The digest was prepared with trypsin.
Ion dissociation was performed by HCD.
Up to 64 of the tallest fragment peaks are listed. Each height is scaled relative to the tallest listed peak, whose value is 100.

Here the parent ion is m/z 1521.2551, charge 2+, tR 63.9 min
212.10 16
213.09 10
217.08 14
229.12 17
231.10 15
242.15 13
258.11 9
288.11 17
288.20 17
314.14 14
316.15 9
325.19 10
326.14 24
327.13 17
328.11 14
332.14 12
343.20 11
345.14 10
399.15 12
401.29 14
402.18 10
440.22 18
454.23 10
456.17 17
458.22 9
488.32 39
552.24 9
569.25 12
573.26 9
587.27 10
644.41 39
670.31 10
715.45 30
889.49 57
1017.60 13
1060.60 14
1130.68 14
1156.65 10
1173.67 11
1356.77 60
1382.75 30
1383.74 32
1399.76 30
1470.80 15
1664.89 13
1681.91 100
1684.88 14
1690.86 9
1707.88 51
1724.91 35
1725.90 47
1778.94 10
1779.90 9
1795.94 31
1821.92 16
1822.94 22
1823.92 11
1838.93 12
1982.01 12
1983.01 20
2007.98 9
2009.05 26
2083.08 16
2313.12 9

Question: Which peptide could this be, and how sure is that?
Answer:
#1 VESEAGLTETWNPNNPELK[+57.0215]C[+57.0215]AGVSLIR | 0.90

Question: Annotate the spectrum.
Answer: 1707.88 [y15-NH3], 1725.90 [y15 13C], 644.41 [y6], 488.32 [y4], 1724.91 [y15], 1383.74 [y12-NH3 13C], 1382.75 [y12-NH3], 715.45 [y7], 1399.76 [y12], 326.14 [internal-NPN], 1822.94 [y16-NH3 13C], 229.12 [b2], 288.20 [y2], 1821.92 [y16-NH3], 401.29 [y3], 314.14 [internal-TET-H2O], 1060.60 [y9], 242.15 [internal-AGL], 1838.93 [y16], 332.14 [internal-TET], 343.20 [internal-AGLT], 1173.67 [y10], 402.18 [internal-TWN], 345.14 [internal-SEAG], 1156.65 [y10-NH3], 454.23 [internal-NPEL], 573.26 [b6], 2007.98 [y17-NH3], 552.24 [internal-PNNPE], 316.15 [b3], 258.11 [internal-EAG]

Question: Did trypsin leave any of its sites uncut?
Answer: There are none.

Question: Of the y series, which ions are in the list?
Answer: y2, y3, y4, y6, y7, y9, y10, y12, y15 and y16.

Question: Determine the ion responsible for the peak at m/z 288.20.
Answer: The signal at m/z 288.20 is annotated y2: the last 2 residues (IR), charge 1+.

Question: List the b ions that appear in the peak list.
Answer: b2, b3 and b6.